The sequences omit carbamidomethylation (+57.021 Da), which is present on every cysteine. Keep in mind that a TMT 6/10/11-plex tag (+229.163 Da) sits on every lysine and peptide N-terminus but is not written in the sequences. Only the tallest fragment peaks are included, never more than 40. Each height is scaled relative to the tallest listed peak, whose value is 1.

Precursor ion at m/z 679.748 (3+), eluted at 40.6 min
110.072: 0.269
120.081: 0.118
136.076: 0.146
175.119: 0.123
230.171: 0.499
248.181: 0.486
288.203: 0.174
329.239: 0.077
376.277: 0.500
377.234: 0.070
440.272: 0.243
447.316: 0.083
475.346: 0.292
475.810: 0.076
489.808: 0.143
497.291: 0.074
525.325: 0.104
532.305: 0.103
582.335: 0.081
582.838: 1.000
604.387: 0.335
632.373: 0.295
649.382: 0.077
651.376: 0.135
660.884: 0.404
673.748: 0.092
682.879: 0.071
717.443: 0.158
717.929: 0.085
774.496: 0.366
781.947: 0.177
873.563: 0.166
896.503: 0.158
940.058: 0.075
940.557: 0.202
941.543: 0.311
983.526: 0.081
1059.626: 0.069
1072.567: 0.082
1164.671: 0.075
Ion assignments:
376.277 → y1 +K
475.346 → y2 +V
604.387 → y3 +E
774.496 → y5 +GI
873.563 → y6 +V
1059.626 → y8 +AD
440.272 → b3++ +KYE
489.808 → b4++ +V
525.325 → b5++ +A
1164.671 → b6 +D
582.838 → b6++
632.373 → b7++ +V
660.884 → b8++ +G
781.947 → b10++ +IE
673.748 → p-H2O+++
136.076 → immonium Y
230.171 → whole tag
Likeliest peptide: KYEVADVGIEVK
Confidence in the match: secure
Close rivals: none found
Elemental formula: C85[13C]12H160N17[15N]3O26
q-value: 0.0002
Protein: Zinc finger protein 800 (Zfp800, A0A0G2JY61)
Location: 599-610
Organism: Rattus norvegicus
Observed mass: 2036.222 Da
Order not fixed by the main ion series: K1-E3

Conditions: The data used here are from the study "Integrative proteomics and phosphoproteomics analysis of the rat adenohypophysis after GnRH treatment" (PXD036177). Species: Rattus norvegicus. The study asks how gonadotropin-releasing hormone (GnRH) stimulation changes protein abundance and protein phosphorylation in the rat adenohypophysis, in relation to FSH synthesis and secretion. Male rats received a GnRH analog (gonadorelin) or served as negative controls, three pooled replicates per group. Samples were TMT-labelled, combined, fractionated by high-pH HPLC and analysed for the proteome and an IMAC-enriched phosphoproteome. Experimental condition: material: adenohypophysis; multiplexed conditions: negative control and GnRH (gonadorelin) treated. Peptides were produced with trypsin as the protease. Note that the data were acquired on Q Exactive HF with HCD fragmentation.